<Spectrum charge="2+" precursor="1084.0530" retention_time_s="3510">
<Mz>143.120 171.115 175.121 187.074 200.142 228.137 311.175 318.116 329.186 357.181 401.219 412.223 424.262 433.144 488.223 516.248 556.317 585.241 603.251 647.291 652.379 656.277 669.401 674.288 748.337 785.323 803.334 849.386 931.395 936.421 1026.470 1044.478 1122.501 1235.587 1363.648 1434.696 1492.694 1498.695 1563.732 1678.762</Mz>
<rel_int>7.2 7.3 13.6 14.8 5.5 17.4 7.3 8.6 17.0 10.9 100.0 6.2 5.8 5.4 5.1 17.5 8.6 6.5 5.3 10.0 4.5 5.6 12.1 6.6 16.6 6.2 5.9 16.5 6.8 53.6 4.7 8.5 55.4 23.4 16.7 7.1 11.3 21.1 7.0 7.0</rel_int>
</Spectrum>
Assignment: NITLNIPLM(ox)SASMDTVTDSK
Reliability: 0.40
Other candidates: NITLNIPLMSASM(ox)DTVTDSK - 0.20; none of these - 0.40
Fragment matches (first sequence): 200.142 = a2 | 228.137 = b2 | 311.175 = b3-H2O | 329.186 = b3 | 424.262 = b4-H2O | 556.317 = b5 | 652.379 = b6-NH3 | 669.401 = b6 | 1434.696 = y14-CH4SO | 1498.695 = y14
Likely interfering peptide: GLGEMDAEQLWSTTMDPER, charge 2, m/z 1083.49; its peaks: 171.115 = b2 | 175.121 = y1 | 357.181 = b4 | 401.219 = y3 | 488.223 = b5 | 516.248 = y4 | 603.251 = b6 | 647.291 = y5 | 674.288 = b7 | 748.337 = y6 | 803.334 = b8 | 849.386 = y7 | 931.395 = b9 | 936.421 = y8 | 1044.478 = b10 | 1122.501 = y9 | 1235.587 = y10 | 1363.648 = y11 | 1492.694 = y12 | 1563.732 = y13 | 1678.762 = y14

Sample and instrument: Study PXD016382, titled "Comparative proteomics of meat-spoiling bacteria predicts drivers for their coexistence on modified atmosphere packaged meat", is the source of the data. The sample: material: bacterial cells; medium: meat simulation medium; time: exponential growth phase. The protein sample was treated with trypsin for digestion. Acquisition details: instrument Q Exactive HF-X, fragmentation HCD.